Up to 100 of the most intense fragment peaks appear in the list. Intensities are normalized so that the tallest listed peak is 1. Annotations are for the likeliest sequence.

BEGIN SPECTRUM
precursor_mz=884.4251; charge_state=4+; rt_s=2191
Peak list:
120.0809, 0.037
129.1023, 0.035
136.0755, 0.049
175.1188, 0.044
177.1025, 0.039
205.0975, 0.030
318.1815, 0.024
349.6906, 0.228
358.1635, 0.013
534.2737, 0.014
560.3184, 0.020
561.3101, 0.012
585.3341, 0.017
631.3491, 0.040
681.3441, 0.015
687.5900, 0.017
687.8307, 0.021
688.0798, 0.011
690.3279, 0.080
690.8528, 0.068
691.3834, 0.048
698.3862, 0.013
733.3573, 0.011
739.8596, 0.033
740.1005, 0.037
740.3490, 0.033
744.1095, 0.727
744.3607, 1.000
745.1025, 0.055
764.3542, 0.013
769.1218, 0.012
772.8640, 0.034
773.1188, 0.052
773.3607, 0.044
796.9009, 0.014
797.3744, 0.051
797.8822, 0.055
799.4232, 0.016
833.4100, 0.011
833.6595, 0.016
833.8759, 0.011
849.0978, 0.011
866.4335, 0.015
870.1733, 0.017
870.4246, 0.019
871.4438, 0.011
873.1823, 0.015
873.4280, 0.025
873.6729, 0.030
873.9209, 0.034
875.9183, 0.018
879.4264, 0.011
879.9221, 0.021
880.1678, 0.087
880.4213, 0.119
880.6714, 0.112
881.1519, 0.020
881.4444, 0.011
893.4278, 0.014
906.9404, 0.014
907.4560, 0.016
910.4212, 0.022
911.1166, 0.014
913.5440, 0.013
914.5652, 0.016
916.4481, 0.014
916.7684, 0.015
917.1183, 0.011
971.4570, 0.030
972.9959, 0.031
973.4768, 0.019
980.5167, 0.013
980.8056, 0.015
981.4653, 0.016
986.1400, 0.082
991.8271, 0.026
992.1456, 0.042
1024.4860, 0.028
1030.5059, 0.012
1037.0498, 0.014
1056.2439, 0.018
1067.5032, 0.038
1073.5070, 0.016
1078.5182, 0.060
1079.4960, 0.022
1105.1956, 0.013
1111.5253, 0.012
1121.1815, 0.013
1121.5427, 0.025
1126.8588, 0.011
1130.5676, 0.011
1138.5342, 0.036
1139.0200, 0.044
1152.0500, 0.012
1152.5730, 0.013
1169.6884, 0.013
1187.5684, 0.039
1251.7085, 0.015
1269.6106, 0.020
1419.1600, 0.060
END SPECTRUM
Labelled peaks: 349.6906 -> y5(2+), 880.4213 -> p-NH3(4+)+i, 880.6714 -> p-NH3(4+)+2i, 880.1678 -> p-NH3(4+), 690.3279 -> y11(2+), 1419.1600 -> b24(2+), 1078.5182 -> b18(2+), 797.8822 -> y13(2+)+i, 797.3744 -> y13(2+), 136.0755 -> immonium Y, 175.1188 -> y1, 177.1025 -> a2, 1187.5684 -> b20(2+), 120.0809 -> immonium F, 971.4570 -> b16(2+), 205.0975 -> b2, 991.8271 -> y24(3+), 318.1815 -> b3, 910.4212 -> y7-NH3, 879.9221 -> p-H2O(4+), 981.4653 -> y8-NH3, 681.3441 -> y5-NH3, 916.4481 -> y22(3+), 534.2737 -> y4-NH3, 698.3862 -> y5, 358.1635 -> int(LED), 1152.0500 -> b19(2+)
Leading candidate: GFLEDPEWNRLQQRGDVDFAYANDFGRYR - 90%
Modifications: none
Precursor mass error: +6.0 ppm
Matched intensity: 28%
Protein match: Twitching motility protein (Amuc_0165, B2ULW5)
Organism: Akkermansia muciniphila
Order not shown by the fragments: G1-F2, E4-D5, P6-E7, W8-D16, V17-D18, Y21-D24, F25-Y28

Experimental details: Sample origin: Akkermansia muciniphila ATCC BAA-835. Sample conditions: strain: MucT (ATCC BAA-835); material: cells; medium: basal medium; treatment: vehicle control; time: 12 h. The proteins had been digested by trypsin. The peptide ions were fragmented by HCD; the mass spectrometer was Orbitrap Exploris 480.